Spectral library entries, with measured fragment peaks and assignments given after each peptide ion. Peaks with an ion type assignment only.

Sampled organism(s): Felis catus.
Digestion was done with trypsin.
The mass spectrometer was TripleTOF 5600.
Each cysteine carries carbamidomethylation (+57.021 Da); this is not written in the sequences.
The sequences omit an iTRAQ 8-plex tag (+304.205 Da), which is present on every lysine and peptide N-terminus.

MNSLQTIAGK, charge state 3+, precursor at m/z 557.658
1) 305.209: 26 "intact tag"
2) 436.250: 46 "b1"
3) 451.314: 22 "y1"
4) 508.335: 66 "y2"
5) 550.293: 48 "b2"
6) 579.372: 81 "y3"
7) 609.323: 17 "a3"
8) 619.316: 36 "b3-18"
9) 637.322: 100 "b3"
10) 722.410: 19 "a4"
11) 732.401: 26 "b4-18"
12) 750.411: 31 "b4"
13) 961.507: 10 "b6-18"
14) 979.512: 10 "b6"
Est. probability: 99%

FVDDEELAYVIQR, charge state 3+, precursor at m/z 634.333
1) 102.056: 19 "imm(E)"
2) 136.075: 100 "imm(Y)"
3) 175.119: 48 "y1"
4) 207.113: 13 "int. AY-28"
5) 235.107: 19 "int. AY"
6) 286.151: 19 "y2-17"
7) 303.175: 13 "y2"
8) 305.211: 13 "intact tag"
9) 416.260: 44 "y3"
10) 452.277: 61 "b1"
11) 515.331: 33 "y4"
12) 551.345: 22 "b2"
13) 648.371: 13 "b3-18"
14) 666.370: 26 "b3"
15) 678.399: 64 "y5"
16) 749.441: 68 "y6"
17) 781.403: 42 "b4"
18) 862.514: 21 "y7"
19) 910.458: 27 "b5"
20) 1039.469: 51 "b6"
Est. probability: 99%